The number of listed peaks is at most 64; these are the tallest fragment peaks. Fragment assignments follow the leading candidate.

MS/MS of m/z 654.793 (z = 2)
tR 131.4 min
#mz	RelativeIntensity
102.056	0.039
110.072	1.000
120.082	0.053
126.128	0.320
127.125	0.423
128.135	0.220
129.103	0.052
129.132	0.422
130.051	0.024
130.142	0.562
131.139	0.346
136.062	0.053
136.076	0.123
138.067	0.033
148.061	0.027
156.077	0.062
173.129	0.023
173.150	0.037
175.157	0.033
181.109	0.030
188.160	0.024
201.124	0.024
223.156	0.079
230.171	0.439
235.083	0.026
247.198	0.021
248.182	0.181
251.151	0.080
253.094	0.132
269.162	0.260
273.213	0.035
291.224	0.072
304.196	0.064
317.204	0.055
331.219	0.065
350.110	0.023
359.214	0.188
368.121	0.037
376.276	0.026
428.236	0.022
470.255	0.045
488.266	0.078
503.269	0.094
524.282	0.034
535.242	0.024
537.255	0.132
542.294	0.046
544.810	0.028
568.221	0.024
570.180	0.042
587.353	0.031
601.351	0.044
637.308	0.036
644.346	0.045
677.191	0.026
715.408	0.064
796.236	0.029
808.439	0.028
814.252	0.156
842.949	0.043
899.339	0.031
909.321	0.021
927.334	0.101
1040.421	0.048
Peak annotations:
102.056 immonium E
110.072 immonium H
235.083 b2-H2O
251.151 y2-H2O
253.094 b2
269.162 y2
368.121 b3
570.180 b5
796.236 b7-H2O
814.252 b7
899.339 a8
909.321 b8-H2O
927.334 b8
1040.421 b9
Proposed peptides: {"HDDSDEDLLHI": "firm"}
Modified residues: none; Elemental formula: C54H81N15O23; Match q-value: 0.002; Organism: Homo sapiens

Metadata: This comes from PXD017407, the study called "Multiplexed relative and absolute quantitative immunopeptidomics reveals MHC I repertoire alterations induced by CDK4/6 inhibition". The sample material stems from Homo sapiens. The study develops a quantitative immunopeptidomics platform that uses heavy isotope-coded peptide MHC standards and TMT multiplexing to measure MHC class I peptide repertoire changes. Melanoma cell lines were treated with the CDK4/6 inhibitor palbociclib (1 or 10 µM, 72 h) or DMSO, with three biological replicates per condition pooled into TMT 6-plex runs; interferon-gamma stimulation was also profiled. Sample conditions: strain: SK-MEL-2; material: cultured cells; extract: MHC class I immunoprecipitated peptides. Peptides analyzed as is, no protease digest. Fragmentation was carried out by HCD, with Q Exactive HF as the instrument.